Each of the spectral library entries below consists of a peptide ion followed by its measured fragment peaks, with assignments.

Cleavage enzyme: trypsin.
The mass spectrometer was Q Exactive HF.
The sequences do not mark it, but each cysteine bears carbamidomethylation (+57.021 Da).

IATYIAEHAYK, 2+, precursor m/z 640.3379
'718.352' '999' y6
'831.434' '967' y7
'185.128' '965' b2
'157.134' '825' a2
'237.123' '656' int. TY-CO
'129.102' '644' y1-H2O
'1095.548' '599' y9
'994.500' '468' y8
'147.113' '435' y1
'286.176' '378' b3
'518.272' '332' y4
'268.166' '328' b3-H2O
'265.118' '301' int. TY
'136.076' '294' Imm-Y
'130.086' '280' y1-NH3
'1166.579' '277' y10
'647.313' '272' y5
'685.329' '247'
'266.162' '246'
'786.380' '236'
'338.146' '220' int. AEH
'612.385' '187'
'409.185' '186' int. AEHA
'173.128' '178'
'310.177' '178' y2
'840.458' '175'
'318.145' '161'
'381.212' '156' y3
'522.270' '151'
'548.279' '144' y9(2+)
'403.236' '137'
'173.092' '135' int. AT
'431.231' '119' b4-H2O
'715.340' '116'
'949.445' '115'
'449.240' '112' b4
'575.288' '109' y10-NH3(2+)
'616.368' '108'
'572.246' '106'
'209.104' '105' int. HA
'201.123' '104'
'717.338' '104'
'421.242' '102' a4
'758.377' '102'
'853.413' '99'
'260.198' '97'
'249.161' '97'
'416.222' '92' y7(2+)
'687.351' '85'
'242.151' '85'
'631.333' '83' precursor-H2O(2+)
'753.431' '82'
'955.498' '80'
'954.508' '77'
'584.293' '73'
'487.326' '73'
'574.788' '73' y10-H2O(2+)
'828.425' '71'
'248.153' '68'
'501.209' '67' int. EHAY
'247.107' '67' int. TY-H2O
'354.155' '66'
'1148.566' '65' y10-H2O
'581.274' '65'
Reliability: 99%

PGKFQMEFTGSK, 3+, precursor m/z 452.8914
'129.102' '999' y1-H2O
'120.081' '995' Imm-F
'136.076' '631'
'643.321' '489'
'235.144' '347'
'539.282' '300' y5
'147.113' '284' y1
'392.214' '281' y4
'668.330' '248' y6
'291.166' '241' y3
'130.087' '241' y1-NH3
'175.119' '228'
'307.178' '220'
'679.384' '185'
'394.209' '154'
'186.123' '145'
'234.145' '143' y2
'444.749' '143'
'799.370' '142' y7
'522.781' '141'
'522.282' '140'
'298.664' '130'
'288.204' '124'
'364.732' '123'
'1074.495' '123' y9
'183.113' '119'
'644.332' '118'
'650.317' '107' y6-H2O
'541.280' '102' b5-NH3
'143.118' '99'
'572.297' '97'
'249.124' '91'
'564.353' '90'
'401.286' '89'
'257.146' '87'
'870.474' '85'
'200.140' '82'
'457.762' '78'
'182.129' '76'
'312.662' '76'
'251.168' '74'
'187.108' '72'
'458.257' '69'
'742.387' '68'
'558.298' '63' b5
'258.108' '62'
'159.113' '62'
'315.180' '62'
'447.237' '61'
'284.172' '59'
'374.202' '58' y4-H2O
'171.077' '58'
'447.565' '58'
'333.195' '57' int. GKF
'283.176' '57' b3
'129.065' '57'
'165.103' '56'
'513.282' '55'
'623.314' '55'
'910.399' '55' y8-NH3
'261.090' '54'
'630.336' '52'
'169.098' '52'
'263.139' '51'
Reliability: 99%